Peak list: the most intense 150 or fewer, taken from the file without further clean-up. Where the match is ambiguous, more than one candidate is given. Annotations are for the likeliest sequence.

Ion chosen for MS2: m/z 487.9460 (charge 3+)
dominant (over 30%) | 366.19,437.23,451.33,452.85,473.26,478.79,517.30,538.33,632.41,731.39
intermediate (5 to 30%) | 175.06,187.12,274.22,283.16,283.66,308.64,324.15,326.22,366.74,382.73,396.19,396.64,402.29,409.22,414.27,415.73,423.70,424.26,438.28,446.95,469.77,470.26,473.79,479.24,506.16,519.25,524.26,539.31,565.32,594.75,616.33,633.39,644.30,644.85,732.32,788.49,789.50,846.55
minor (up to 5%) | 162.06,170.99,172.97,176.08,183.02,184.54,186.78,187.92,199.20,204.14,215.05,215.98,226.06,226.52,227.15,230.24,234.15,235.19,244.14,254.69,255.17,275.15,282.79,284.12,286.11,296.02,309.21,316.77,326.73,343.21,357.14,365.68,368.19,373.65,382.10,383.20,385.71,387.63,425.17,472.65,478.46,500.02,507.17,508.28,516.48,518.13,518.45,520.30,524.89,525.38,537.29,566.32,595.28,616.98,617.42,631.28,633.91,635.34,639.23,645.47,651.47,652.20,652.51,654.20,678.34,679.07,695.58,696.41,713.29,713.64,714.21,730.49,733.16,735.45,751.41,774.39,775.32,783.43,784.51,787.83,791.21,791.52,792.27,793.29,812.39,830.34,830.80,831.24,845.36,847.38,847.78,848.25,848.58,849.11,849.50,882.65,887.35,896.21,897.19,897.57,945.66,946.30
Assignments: y1 (175.06), y2 (274.22), y3 (402.29), y4 (517.30), y5 (616.33), y5 2+ (308.64), y6 (731.39), y6 2+ (366.19), y7 2+ (415.73), b2 (519.25), b3 (632.41), b5 (846.55), b5 2+ (423.70), b6 2+ (473.26), b9 2+ (644.30), y4 M+1 (518.13), b2 M+1 (520.30), b3 M+1 (633.39), y6 M+1 (732.32), b5 M+1 (847.38)
Likeliest peptide: [TMTpro]-VDLVDVDQVR, probability 0.99
Formula: C57[13C]7H109N15[15N]2O21 | Theoretical neutral mass: 1460.8159 Da | Matched intensity: 39% | Bond coverage: 8 of 9 | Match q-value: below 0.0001 | Protein: RNA-binding protein KhpA (khpA, A0A291QH37) | Position in protein: 70-79 | Taxon: Streptomyces formicae | Order taken from the database: V1-D2

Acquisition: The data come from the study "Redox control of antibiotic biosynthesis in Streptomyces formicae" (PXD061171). The material is from Streptomyces formicae. Sample details: material: whole-cell biomass; medium: SFM agar; time: 5 days growth. Proteins were proteolysed with trypsin. The instrument was Orbitrap Eclipse, and the fragmentation method was CID. The fragment scans are low resolution (about ±0.5 m/z).